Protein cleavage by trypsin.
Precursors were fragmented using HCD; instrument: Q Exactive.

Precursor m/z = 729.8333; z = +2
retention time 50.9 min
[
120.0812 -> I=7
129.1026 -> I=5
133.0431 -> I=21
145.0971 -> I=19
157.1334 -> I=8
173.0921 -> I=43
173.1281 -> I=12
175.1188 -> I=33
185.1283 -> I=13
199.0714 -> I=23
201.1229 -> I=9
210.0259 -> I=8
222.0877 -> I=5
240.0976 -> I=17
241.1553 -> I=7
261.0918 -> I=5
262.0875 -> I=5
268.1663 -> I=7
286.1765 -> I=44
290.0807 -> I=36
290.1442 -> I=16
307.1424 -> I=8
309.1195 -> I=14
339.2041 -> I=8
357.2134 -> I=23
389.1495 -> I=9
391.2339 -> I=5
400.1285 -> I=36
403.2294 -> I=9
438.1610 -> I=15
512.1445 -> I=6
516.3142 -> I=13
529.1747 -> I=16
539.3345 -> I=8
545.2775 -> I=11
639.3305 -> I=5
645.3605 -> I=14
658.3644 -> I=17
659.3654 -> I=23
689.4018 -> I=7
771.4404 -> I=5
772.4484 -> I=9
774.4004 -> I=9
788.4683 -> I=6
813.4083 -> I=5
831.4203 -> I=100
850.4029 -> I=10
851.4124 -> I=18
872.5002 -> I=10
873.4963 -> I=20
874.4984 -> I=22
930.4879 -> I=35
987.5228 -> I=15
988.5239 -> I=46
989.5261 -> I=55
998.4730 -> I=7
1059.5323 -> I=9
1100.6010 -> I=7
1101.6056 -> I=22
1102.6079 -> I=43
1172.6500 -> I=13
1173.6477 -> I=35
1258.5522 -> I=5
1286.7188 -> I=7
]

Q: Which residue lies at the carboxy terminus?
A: Residue: arginine (R).

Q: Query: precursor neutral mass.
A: 1457.652 Da, obtained as 2 × (m/z − 1.00728).

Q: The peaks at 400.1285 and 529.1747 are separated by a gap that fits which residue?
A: Gap 129.0462: glutamate (E), residue mass 129.0426.

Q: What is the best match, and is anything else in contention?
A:
1. (-17.03)-QQC(+57.02)EVGEELIDR (confidence 0.99)

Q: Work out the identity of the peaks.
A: 133.0431 (imm C(cam)); 175.1188 (y_1); 222.0877 (b_2-H2O); 240.0976 (b_2); 290.1442 (y_2); 389.1495 (C(+57.02)EV internal); 400.1285 (b_3); 403.2294 (y_3); 512.1445 (b_4-NH3); 516.3142 (y_4); 529.1747 (b_4); 645.3605 (y_5); 774.4004 (y_6); 813.4083 (y_7-H2O); 831.4203 (y_7); 930.4879 (y_8); 1059.5323 (y_9)
Probable co-eluting peptide: TALAIDTIINQQR, charge 2, m/z 728.91; its peaks: 173.0921 (b_2); 286.1765 (b_3); 357.2134 (b_4); 545.2775 (y_4); 658.3644 (y_5); 872.5002 (y_7); 987.5228 (y_8); 1100.6010 (y_9)